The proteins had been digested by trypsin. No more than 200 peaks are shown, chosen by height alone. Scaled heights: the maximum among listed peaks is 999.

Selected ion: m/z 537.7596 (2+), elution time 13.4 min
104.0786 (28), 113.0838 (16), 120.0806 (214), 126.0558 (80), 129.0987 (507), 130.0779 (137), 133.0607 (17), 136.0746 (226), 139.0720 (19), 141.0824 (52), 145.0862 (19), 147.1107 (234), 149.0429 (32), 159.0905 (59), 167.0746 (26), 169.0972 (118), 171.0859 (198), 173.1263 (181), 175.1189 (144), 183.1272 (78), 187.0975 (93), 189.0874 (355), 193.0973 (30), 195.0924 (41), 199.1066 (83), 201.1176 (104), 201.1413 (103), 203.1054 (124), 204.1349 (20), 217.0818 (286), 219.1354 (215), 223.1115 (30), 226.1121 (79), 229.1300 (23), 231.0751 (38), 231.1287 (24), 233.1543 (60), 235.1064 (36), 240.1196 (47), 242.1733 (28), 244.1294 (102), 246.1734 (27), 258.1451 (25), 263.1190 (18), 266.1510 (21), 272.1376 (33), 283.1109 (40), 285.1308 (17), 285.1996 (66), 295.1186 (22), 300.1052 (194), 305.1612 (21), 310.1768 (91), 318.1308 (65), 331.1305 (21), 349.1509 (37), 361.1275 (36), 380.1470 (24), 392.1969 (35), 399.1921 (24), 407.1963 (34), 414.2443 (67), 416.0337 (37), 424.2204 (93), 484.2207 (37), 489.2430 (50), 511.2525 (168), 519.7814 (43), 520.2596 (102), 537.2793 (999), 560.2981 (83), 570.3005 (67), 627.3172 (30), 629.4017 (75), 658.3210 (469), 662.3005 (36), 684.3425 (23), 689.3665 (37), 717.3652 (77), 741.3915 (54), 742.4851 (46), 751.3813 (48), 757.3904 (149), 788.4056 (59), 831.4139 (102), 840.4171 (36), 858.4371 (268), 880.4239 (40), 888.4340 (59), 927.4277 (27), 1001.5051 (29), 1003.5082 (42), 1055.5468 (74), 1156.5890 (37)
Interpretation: SETVFSNYK
Assignment confidence: 99%
Chemical formula: C48H71N11O17 | Calculated monoisotopic mass: 1073.5029 Da | Intensity explained: 31% | Backbone bonds with an ion: 7 of 8 | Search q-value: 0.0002 | Peptide ends: one end was not made by the enzyme
Peak annotations: F immonium (120.08), Y immonium (136.07), y1 (147.11), a2 (189.09), b2 (217.08), y2 (310.18), b3 (318.13), int. FSN (349.15), b4-H2O (399.19), y3-NH3 (407.20), y3 (424.22), y4 (511.25), y5 (658.32), y6 (757.39), y7 (858.44)